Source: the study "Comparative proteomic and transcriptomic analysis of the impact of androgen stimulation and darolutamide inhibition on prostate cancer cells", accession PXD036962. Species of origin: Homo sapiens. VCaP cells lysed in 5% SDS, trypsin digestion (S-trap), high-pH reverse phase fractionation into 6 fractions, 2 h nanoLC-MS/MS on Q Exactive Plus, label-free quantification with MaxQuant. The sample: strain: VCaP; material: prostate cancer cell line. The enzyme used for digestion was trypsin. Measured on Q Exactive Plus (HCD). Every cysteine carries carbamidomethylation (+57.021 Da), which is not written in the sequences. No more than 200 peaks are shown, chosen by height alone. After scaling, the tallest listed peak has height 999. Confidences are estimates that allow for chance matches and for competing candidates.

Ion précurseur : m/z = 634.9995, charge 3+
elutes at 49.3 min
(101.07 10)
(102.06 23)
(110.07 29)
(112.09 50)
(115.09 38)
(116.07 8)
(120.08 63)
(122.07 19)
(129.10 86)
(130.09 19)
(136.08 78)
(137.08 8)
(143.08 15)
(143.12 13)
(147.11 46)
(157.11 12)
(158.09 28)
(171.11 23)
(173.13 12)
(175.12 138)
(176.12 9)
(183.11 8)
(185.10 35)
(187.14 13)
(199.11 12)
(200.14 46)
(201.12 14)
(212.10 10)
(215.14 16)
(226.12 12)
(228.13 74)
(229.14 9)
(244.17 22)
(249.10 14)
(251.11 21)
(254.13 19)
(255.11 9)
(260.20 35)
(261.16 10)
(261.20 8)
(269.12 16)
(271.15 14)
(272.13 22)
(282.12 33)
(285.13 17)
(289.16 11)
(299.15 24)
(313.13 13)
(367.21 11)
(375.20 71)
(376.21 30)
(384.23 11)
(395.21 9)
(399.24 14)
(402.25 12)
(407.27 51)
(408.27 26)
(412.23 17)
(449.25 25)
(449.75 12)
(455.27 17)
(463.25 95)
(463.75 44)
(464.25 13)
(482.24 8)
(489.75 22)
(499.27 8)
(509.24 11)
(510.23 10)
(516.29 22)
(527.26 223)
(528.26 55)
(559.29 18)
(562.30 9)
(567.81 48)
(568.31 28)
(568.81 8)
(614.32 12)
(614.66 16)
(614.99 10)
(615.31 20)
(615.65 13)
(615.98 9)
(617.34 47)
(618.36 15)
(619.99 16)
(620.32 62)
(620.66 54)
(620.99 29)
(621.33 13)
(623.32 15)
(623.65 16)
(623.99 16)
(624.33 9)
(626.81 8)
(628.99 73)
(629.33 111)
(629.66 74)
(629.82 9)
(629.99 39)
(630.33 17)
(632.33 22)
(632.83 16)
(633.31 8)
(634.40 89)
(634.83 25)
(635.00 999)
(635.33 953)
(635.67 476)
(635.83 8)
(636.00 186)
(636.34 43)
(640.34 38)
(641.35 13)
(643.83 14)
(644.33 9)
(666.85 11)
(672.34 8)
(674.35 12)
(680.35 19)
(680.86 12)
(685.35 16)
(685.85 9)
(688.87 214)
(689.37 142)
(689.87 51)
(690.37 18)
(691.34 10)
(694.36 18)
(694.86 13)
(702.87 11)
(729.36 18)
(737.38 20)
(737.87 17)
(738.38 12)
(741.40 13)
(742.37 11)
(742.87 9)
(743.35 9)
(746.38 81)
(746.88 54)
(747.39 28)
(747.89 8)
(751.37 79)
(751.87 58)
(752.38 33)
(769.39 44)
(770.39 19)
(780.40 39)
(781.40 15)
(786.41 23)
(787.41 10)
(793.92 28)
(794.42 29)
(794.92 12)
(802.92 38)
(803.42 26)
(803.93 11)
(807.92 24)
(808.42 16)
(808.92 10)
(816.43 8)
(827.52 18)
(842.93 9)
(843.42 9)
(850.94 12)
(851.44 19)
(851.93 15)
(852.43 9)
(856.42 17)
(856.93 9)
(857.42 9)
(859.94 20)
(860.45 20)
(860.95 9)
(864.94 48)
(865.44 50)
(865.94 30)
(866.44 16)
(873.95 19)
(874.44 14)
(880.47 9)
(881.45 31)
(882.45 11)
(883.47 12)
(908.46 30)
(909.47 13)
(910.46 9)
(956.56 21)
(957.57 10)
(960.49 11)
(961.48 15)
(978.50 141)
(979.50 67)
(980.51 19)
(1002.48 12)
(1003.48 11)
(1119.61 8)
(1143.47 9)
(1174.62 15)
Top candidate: [Formyl]-RNLDIERPTYTNLNR
Confidence in the match: strong, 85%
Other candidates: something unlisted, very weak, 15%
Modified residues: formylation on the N-terminus; Chemical formula: C80H131N27O27; Calculated mass: 1901.9708 Da; Precursor error: +3.1 ppm; Backbone bonds with an ion: 14 of 14; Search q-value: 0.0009; Stretches of unproven order: none
What each peak is: [(102.06, "imm E"), (112.09, "imm R-NH3"), (136.08, "imm Y"), (137.08, "imm Y iso1"), (157.11, "a1"), (158.09, "y1-NH3"), (171.11, "internal-PT-CO"), (175.12, "y1"), (176.12, "y1 iso1"), (185.10, "b1"), (199.11, "internal-PT"), (200.14, "internal-NL-CO"), (228.13, "internal-NL"), (229.14, "internal-NL iso1"), (271.15, "a2"), (272.13, "y2-NH3"), (282.12, "b2-NH3"), (289.16, "y2"), (299.15, "b2"), (384.23, "a3"), (395.21, "b3-NH3"), (399.24, "internal-IER"), (402.25, "y3"), (412.23, "b3"), (463.25, "b7(2+)"), (463.75, "b7(2+) iso1"), (464.25, "b7(2+) iso2"), (489.75, "y8(2+)"), (499.27, "y4-NH3"), (509.24, "b4-H2O"), (510.23, "b4-NH3"), (516.29, "y4"), (527.26, "b4"), (528.26, "b4 iso1"), (559.29, "y9-NH3(2+)"), (562.30, "b9(2+)"), (567.81, "y9(2+)"), (568.31, "y9(2+) iso1"), (568.81, "y9(2+) iso2"), (617.34, "y5"), (623.32, "b5-NH3"), (624.33, "b5-NH3 iso1"), (628.99, "prec-H2O(3+)"), (629.33, "prec-NH3(3+)"), (629.66, "prec-NH3(3+) iso1"), (629.99, "prec-NH3(3+) iso2"), (630.33, "prec-NH3(3+) iso3"), (632.33, "y10(2+)"), (632.83, "y10(2+) iso1"), (635.00, "prec(3+)"), (635.33, "prec(3+) iso1"), (635.67, "prec(3+) iso2"), (636.00, "prec(3+) iso3"), (640.34, "b5"), (641.35, "b5 iso1"), (643.83, "b10(2+)"), (644.33, "b10(2+) iso1"), (680.35, "y11-NH3(2+)"), (680.86, "y11-NH3(2+) iso1"), (685.35, "b11-H2O(2+)"), (685.85, "b11-H2O(2+) iso1"), (688.87, "y11(2+)"), (689.37, "y11(2+) iso1"), (689.87, "y11(2+) iso2"), (690.37, "y11(2+) iso3"), (694.36, "b11(2+)"), (694.86, "b11(2+) iso1"), (737.38, "y12-H2O(2+)"), (737.87, "y12-H2O(2+) iso1"), (738.38, "y12-H2O(2+) iso2"), (742.37, "b12-H2O(2+)"), (742.87, "b12-H2O(2+) iso1"), (746.38, "y12(2+)"), (746.88, "y12(2+) iso1"), (747.39, "y12(2+) iso2"), (747.89, "y12(2+) iso3"), (751.37, "b12(2+)"), (751.87, "b12(2+) iso1"), (752.38, "b12(2+) iso2"), (769.39, "b6"), (770.39, "b6 iso1"), (780.40, "y6"), (781.40, "y6 iso1"), (793.92, "y13-H2O(2+)"), (794.42, "y13-H2O(2+) iso1"), (794.92, "y13-H2O(2+) iso2"), (802.92, "y13(2+)"), (803.42, "y13(2+) iso1"), (803.93, "y13(2+) iso2"), (807.92, "b13(2+)"), (808.42, "b13(2+) iso1"), (808.92, "b13(2+) iso2"), (850.94, "y14-H2O(2+)"), (851.44, "y14-NH3(2+)"), (851.93, "y14-NH3(2+) iso1"), (852.43, "y14-NH3(2+) iso2"), (856.42, "b14-NH3(2+)"), (859.94, "y14(2+)"), (860.45, "y14(2+) iso1"), (860.95, "y14(2+) iso2"), (864.94, "b14(2+)"), (865.44, "b14(2+) iso1"), (865.94, "b14(2+) iso2"), (866.44, "b14(2+) iso3"), (881.45, "y7"), (882.45, "y7 iso1"), (908.46, "b7-NH3"), (909.47, "b7-NH3 iso1"), (960.49, "y8-H2O"), (961.48, "y8-NH3"), (978.50, "y8"), (979.50, "y8 iso1"), (980.51, "y8 iso2")]